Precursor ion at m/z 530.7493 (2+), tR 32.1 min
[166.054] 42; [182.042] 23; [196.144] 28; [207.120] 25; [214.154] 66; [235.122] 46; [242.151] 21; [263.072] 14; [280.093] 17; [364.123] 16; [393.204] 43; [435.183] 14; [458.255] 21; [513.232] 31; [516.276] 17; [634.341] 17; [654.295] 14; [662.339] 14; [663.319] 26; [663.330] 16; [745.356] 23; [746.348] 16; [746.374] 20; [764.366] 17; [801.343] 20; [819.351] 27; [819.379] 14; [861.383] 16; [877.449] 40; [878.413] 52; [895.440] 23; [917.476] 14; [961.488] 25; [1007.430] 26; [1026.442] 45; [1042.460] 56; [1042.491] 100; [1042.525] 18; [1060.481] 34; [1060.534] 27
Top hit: QLPHGFTNM[Oxidation] (highly likely, 90%)
Molecular formula: C46H69N13O14S
Theoretical neutral mass: 1059.4808 Da
Precursor mass error: +3.1 ppm
Share of listed intensity explained: 36%
Protein match: Ataxin-2-like protein (ATXN2L, Q8WWM7)
Protein's organism: Homo sapiens
Precursor neutral mass: 1059.484 Da
Matched peaks: 166.054: y1, 280.093: y2, 819.351: y7, 242.151: b2, 895.440: b8, 263.072: y2-NH3, 364.123: y3-NH3, 801.343: y7-H2O, 458.255: b4-H2O, 662.339: b6-H2O, 663.330: b6-NH3, 764.366: b7-NH3, 877.449: b8-H2O, 878.413: b8-NH3, 214.154: a2

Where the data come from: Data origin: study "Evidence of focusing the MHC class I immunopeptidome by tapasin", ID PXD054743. The sample was obtained from Homo sapiens. Keep in mind that nobody digested this sample with a protease before measuring it. The experiment used TripleTOF 5600 as its mass spectrometer.